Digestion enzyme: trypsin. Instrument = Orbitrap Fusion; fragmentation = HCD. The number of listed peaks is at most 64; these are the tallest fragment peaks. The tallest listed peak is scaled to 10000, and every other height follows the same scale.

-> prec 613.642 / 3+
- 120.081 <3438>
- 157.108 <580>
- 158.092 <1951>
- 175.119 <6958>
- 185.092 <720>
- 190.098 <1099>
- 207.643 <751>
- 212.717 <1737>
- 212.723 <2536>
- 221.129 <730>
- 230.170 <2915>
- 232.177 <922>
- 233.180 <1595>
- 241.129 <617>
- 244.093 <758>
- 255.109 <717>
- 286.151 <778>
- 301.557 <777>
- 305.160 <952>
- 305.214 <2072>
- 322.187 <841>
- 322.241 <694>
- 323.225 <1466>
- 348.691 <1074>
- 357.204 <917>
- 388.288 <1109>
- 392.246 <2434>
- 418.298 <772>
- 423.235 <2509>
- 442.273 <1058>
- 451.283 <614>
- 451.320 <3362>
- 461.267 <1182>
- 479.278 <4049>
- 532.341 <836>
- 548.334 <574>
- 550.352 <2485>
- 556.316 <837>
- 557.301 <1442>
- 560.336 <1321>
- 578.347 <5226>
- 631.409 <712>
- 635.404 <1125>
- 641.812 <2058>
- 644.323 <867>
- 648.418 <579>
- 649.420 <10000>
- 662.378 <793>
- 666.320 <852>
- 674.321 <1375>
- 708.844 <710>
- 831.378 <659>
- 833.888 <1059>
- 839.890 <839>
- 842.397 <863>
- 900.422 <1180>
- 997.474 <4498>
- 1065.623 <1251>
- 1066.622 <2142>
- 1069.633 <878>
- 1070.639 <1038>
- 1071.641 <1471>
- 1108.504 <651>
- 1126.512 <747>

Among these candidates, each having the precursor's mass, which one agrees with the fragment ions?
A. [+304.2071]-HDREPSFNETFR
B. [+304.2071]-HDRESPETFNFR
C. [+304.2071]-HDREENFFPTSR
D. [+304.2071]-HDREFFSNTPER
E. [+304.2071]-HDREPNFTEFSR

The answer is [+304.2071]-HDREPSFNETFR, option A. Counting the matched b and y ions gives 13 for A, 8 for B, 7 for C, 7 for D and 8 for E.

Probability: 99%
Labelled peaks: imm. F = 120.081, y1-H2O = 157.108, y1-NH3 = 158.092, y1 = 175.119, y2-NH3 = 305.160, whole tag = 305.214, y2 = 322.187, b3-NH3++ = 348.691, b3++ = 357.204, y3 = 423.235, b1 = 442.273, b2 = 557.301, y10++ = 641.812, b8++ = 644.323, y5 = 666.320, b9++ = 708.844, y7 = 900.422, y8 = 997.474, y9-H2O = 1108.504, y9 = 1126.512